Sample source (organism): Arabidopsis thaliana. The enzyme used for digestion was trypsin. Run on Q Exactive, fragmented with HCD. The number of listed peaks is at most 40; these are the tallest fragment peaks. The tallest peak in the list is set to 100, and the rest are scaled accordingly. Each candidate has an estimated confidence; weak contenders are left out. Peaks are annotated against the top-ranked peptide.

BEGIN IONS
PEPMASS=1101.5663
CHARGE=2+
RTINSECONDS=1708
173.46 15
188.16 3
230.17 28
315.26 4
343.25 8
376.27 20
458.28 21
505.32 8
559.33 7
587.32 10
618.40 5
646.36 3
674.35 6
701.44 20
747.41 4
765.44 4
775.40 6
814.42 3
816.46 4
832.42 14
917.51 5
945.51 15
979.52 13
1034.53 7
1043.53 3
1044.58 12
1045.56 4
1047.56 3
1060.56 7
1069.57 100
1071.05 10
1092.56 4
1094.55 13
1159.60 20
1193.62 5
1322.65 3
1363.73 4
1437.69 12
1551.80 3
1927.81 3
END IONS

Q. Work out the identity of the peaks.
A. y1+ +K[TMT6plex] 376.27; y2+ +E 505.32; y3+ +L 618.40; y4+ +M[Oxidation] 765.44; y6+ +YD 1043.53; b1+ +[TMT6plex]-L 343.25; b2+ +D 458.28; b3+ +E 587.32; b4+ +S 674.35; b5+ +T 775.40; b6+ +G 832.42; b7+ +I 945.51; b8+ +V 1044.58; b9+ +D 1159.60; b10+ +Y 1322.65; b11+ +D 1437.69; y4-CH4SO+ 701.44; y5-CH4SO+ 816.46; y6-CH4SO+ 979.52; y7-CH4SO+ 1094.55; y8-CH4SO+ 1193.62; y10-CH4SO+ 1363.73; y12-CH4SO+ 1551.80; b6-H2O+ 814.42; a1+ 315.26; a3+ 559.33; a4+ 646.36; a5+ 747.41; prec-CH4SO++ 1069.57; prec-H2O++ 1092.56; cleaved tag 230.17

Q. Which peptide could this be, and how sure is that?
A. [TMT6plex]-LDESTGIVDYDM[Oxidation]LEK[TMT6plex], 99%

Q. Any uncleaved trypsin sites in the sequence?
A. None were missed.

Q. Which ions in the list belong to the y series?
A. y1, y2, y3, y4 and y6.